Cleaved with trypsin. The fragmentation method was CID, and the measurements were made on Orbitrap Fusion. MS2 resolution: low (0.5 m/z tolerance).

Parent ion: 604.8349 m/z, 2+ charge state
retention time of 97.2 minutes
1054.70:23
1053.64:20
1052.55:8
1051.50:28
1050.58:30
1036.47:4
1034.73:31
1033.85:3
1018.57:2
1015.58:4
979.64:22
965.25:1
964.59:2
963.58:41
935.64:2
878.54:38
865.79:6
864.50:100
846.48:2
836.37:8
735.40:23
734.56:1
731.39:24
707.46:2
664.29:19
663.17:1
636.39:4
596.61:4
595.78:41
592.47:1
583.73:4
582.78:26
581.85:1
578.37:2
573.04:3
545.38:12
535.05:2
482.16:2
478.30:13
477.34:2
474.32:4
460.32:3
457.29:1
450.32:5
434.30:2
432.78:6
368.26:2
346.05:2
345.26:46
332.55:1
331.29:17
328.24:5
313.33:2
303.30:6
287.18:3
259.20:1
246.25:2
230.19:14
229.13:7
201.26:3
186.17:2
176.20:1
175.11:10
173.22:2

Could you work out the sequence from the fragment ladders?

Neutral mass 1207.655 Da (precursor m/z 604.8349, 2+).

y ladder, starting at 19.018 for water plus a proton, read from the C-terminus:
y1 175.11: +156.09 = R
y3 345.26: +170.15 = a gap (could be A + V, or G + L/I, in either order)
y4 474.32: +129.06 = E
y5 545.38: +71.06 = A
y6 731.39: +186.01 = W
y7 878.54: +147.15 = F
Last y ion to MH+: 330.12 = T with the terminal +229.16

b series, N-terminal end first, starting from the mass of a proton (1.007):
b1 331.29: +330.28 = T with the terminal +229.16
b2 478.30: +147.01 = F
b3 664.29: +185.99 = W
b4 735.40: +71.11 = A
b5 864.50: +129.10 = E
b6 963.58: +99.08 = V
b7 1034.73: +71.15 = A
How far from the last b ion to MH+ minus water? 155.92 = R

The matched peptide is [+229.1629]-TFWAEVAR, calculated mass 1207.655 Da.

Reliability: 99%
Interpreted peaks:
175.11	y1
229.13	y2-NH3
303.30	a1
328.24	y3-NH3
331.29	b1
345.26	y3
450.32	a2
460.32	b2-H2O
474.32	y4
478.30	b2
545.38	y5
595.78	parent-H2O²⁺
636.39	a3
664.29	b3
707.46	a4
731.39	y6
735.40	b4
846.48	b5-H2O
864.50	b5
878.54	y7
963.58	b6
964.59	b6 13C
1034.73	b7